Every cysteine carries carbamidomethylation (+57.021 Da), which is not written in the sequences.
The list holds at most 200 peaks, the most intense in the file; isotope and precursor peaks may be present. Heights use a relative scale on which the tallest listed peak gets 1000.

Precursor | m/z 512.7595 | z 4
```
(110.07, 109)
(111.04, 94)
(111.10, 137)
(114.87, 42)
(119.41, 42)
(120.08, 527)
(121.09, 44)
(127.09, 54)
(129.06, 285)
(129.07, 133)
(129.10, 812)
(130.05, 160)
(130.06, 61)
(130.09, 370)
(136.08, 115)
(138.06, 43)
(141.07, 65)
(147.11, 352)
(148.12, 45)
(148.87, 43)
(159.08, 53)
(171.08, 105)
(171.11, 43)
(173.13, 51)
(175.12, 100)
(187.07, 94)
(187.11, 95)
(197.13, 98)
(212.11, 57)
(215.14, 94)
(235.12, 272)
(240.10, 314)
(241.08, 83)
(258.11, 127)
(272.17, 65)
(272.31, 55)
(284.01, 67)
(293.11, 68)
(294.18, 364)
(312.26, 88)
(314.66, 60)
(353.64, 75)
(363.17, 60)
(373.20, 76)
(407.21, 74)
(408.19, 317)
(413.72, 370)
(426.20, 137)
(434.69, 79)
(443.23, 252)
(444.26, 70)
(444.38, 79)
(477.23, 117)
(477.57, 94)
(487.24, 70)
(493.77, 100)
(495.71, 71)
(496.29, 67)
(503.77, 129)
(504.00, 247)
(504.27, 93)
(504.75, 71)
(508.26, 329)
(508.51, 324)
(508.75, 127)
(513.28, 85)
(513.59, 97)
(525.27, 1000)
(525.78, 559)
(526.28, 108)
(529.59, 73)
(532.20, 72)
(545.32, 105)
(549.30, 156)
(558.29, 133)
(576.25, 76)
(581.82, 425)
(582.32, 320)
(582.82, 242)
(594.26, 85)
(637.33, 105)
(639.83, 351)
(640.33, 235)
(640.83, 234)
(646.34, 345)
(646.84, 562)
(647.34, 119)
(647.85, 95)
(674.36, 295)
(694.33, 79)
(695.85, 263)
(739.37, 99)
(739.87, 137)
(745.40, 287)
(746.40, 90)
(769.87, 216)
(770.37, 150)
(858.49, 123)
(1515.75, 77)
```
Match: QGKEQGEEISERGAGPTFK
Conf.: 99%
Monoisotopic mass: 2046.9970 Da; Error: +5.8 ppm; Bond coverage: 9 of 18; Protein match: Alpha-protein kinase 1 (ALPK1, Q96QP1); Position in protein: 761-779; Species: Homo sapiens; Residues the ladder does not order: Q1-E4, S10-A14, G15-T17
Peak identities:
  147.11 y1
  294.18 y2
  549.30 y5
  525.27 y10++
  581.82 y11++
  646.34 y12++
  739.37 y14++
  443.23 b4
  314.66 b6++
  129.10 y1-H2O
  130.09 y1-NH3
  637.33 y12-H2O++
  426.20 b4-NH3
  434.69 b8-H2O++
  769.87 b15-H2O++
  508.26 precursor-H2O++++
  120.08 imm. F
  121.09 imm. F isotope
  148.12 y1 isotope
  508.51 precursor-H2O++++ isotope
  525.78 y10++ isotope
  526.28 y10++ 2nd isotope
  582.32 y11++ isotope
  582.82 y11++ 2nd isotope
  739.87 y14++ isotope
  770.37 b15-H2O++ isotope

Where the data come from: Sample species: Homo sapiens. The protein sample was treated with trypsin for digestion. Fragmentation | HCD.